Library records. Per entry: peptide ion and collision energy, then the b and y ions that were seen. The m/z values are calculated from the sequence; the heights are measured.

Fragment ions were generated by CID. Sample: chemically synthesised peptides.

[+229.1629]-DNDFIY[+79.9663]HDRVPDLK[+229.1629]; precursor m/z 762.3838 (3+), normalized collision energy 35
1. 345.197  160 (b1)
2. 351.223  20 (y4++)
3. 376.276  220 (y1)
4. 400.758  10 (y5++)
5. 459.240  70 (b2)
6. 478.808  450 (y6++)
7. 489.360  939 (y2)
8. 536.322  70 (y7++)
9. 574.267  639 (b3)
10. 604.387  100 (y3)
11. 607.758  20 (b7++)
12. 665.271  80 (b8++)
13. 701.440  769 (y4)
14. 721.335  210 (b4)
15. 726.366  130 (y9++)
16. 743.322  480 (b9++)
17. 782.908  50 (y10++)
18. 792.856  450 (b10++)
19. 800.508  200 (y5)
20. 834.419  140 (b5)
21. 841.382  100 (b11++)
22. 856.442  809 (y11++)
23. 898.896  999 (b12++)
24. 913.956  70 (y12++)
25. 955.438  70 (b13++)
26. 956.609  70 (y6)
27. 970.977  230 (y13++)
28. 1071.636  20 (y7)
29. 1077.449  60 (b6)
30. 1214.508  30 (b7)
31. 1329.535  130 (b8)

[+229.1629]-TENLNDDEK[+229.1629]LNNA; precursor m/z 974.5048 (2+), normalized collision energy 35
1. 331.218  53 (b1)
2. 431.225  21 (y4)
3. 459.266  32 (y6++)
4. 460.260  147 (b2)
5. 574.303  158 (b3)
6. 631.315  84 (y9++)
7. 687.387  179 (b4)
8. 744.878  95 (y11++)
9. 759.396  410 (b9++)
10. 788.483  484 (y5)
11. 801.430  200 (b5)
12. 809.400  11 (y12++)
13. 815.938  442 (b10++)
14. 872.960  589 (b11++)
15. 916.457  683 (b6)
16. 917.525  810 (y6)
17. 929.981  999 (b12++)
18. 1031.484  547 (b7)
19. 1032.552  820 (y7)
20. 1147.579  74 (y8)
21. 1160.527  116 (b8)
22. 1261.622  116 (y9)
23. 1374.706  63 (y10)
24. 1488.749  84 (y11)
25. 1617.792  21 (y12)

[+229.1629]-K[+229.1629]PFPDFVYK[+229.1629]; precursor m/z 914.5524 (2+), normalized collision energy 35
1. 376.276  150 (y1)
2. 522.318  70 (b5++)
3. 539.339  200 (y2)
4. 587.428  809 (b1)
5. 595.852  30 (b6++)
6. 638.407  60 (y3)
7. 645.387  60 (b7++)
8. 684.481  20 (b2)
9. 726.918  30 (b8++)
10. 785.476  629 (y4)
11. 831.549  120 (b3)
12. 900.503  20 (y5)
13. 997.556  220 (y6)
14. 1043.629  480 (b5)
15. 1144.624  30 (y7)
16. 1190.697  50 (b6)
17. 1241.677  999 (y8)
18. 1289.766  90 (b7)
19. 1452.829  70 (b8)

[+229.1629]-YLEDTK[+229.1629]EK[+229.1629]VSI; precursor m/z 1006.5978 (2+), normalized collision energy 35
1. 393.234  210 (b1)
2. 506.318  130 (b2)
3. 581.384  20 (y6++)
4. 604.850  20 (b6++)
5. 631.908  759 (y7++)
6. 635.360  220 (b3)
7. 669.371  80 (b7++)
8. 675.460  250 (y4)
9. 689.421  170 (y8++)
10. 750.387  999 (b4)
11. 753.943  60 (y9++)
12. 804.503  140 (y5)
13. 810.485  240 (y10++)
14. 848.000  969 (b8++)
15. 851.435  50 (b5)
16. 897.534  899 (b9++)
17. 941.050  639 (b10++)
18. 1161.761  130 (y6)
19. 1208.693  130 (b6)
20. 1262.808  759 (y7)
21. 1337.735  280 (b7)
22. 1377.835  230 (y8)
23. 1506.878  180 (y9)
24. 1619.962  130 (y10)

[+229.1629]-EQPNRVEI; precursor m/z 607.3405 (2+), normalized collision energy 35
1. 261.145  40 (y2)
2. 359.213  310 (b1)
3. 360.213  50 (y3)
4. 428.238  559 (y7++)
5. 477.272  430 (b6++)
6. 487.271  659 (b2)
7. 516.314  50 (y4)
8. 541.793  999 (b7++)
9. 584.324  70 (b3)
10. 630.357  20 (y5)
11. 698.367  100 (b4)
12. 727.410  370 (y6)
13. 854.468  10 (b5)
14. 855.468  250 (y7)
15. 953.537  60 (b6)

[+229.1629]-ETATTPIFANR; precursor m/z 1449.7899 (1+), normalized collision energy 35
1. 460.260  40 (b2)
2. 507.267  40 (y4)
3. 531.298  90 (b3)
4. 632.345  180 (b4)
5. 717.404  170 (y6)
6. 733.393  460 (b5)
7. 818.452  80 (y7)
8. 830.446  30 (b6)
9. 919.500  50 (y8)
10. 943.530  300 (b7)
11. 990.537  110 (y9)
12. 1090.598  300 (b8)
13. 1091.584  999 (y10)
14. 1161.635  270 (b9)
15. 1275.678  529 (b10)

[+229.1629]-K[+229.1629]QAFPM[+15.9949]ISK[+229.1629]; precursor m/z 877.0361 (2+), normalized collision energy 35
1. 587.428  333 (b1)
2. 786.524  333 (b3)
3. 820.480  666 (y5)
4. 933.592  999 (b4)